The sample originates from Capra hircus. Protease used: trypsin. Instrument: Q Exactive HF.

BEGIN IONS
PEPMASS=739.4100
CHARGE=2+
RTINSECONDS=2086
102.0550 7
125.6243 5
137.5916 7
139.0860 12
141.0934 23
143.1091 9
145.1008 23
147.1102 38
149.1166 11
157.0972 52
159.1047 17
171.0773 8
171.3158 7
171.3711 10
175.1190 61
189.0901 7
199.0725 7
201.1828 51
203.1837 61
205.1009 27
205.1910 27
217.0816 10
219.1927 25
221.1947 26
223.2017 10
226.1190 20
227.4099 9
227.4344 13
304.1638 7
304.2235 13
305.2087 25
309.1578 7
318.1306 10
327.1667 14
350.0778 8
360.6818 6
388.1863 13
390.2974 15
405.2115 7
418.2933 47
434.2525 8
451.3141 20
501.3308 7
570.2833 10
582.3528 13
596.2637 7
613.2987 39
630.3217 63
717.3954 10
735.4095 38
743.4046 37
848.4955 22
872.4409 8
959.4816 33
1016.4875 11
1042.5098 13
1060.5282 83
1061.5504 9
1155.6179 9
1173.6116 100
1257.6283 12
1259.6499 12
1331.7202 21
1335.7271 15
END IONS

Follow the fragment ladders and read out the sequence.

Converting the precursor at m/z 739.4100 (2+) to neutral mass gives 1476.805 Da.

y series read C-terminus first; origin at water plus a proton (19.018):
y1 175.1190: +156.1012 = R
y2 304.1638: +129.0448 = E
y3 405.2115: +101.0477 = T
y5 630.3217: +225.1102 = perhaps P + Q (order unknown)
y6 743.4046: +113.0829 = L/I
y7 872.4409: +129.0363 = E
y8 959.4816: +87.0407 = S
y9 1060.5282: +101.0466 = T
Going from the last y ion to the whole peptide (MH+): 417.28 = L/I with the terminal +304.21

b series, reading in from the N-terminus, initial value a proton (1.007):
b1 418.2933: +417.2860 = L/I with the terminal +304.21
b ion 735.4095: +317.1162 = perhaps M + W (order unknown)
b ion 848.4955: +113.0860 = L/I

From these steps alone: [+304.2054]-LTSEL[gap 225.1102]TER. L stands for leucine or isoleucine, which have the same mass.

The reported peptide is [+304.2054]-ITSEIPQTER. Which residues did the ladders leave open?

- PQ: calculated 225.111, observed 225.1102
The whole peptide comes to 1476.809 Da, against 1476.805 measured.

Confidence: firm
Assigned peaks:
* 102.06 = immonium E
* 175.12 = y1
* 304.16 = y2
* 309.16 = int. PQT-H2O
* 318.13 = int. TSE
* 327.17 = int. PQT
* 388.19 = y3-NH3
* 390.30 = a1
* 405.21 = y3
* 418.29 = b1
* 501.33 = b2-H2O
* 613.30 = y5-NH3
* 630.32 = y5
* 717.40 = b4-H2O
* 735.41 = b4
* 743.40 = y6
* 848.50 = b5
* 872.44 = y7
* 959.48 = y8
* 1042.51 = y9-H2O
* 1060.53 = y9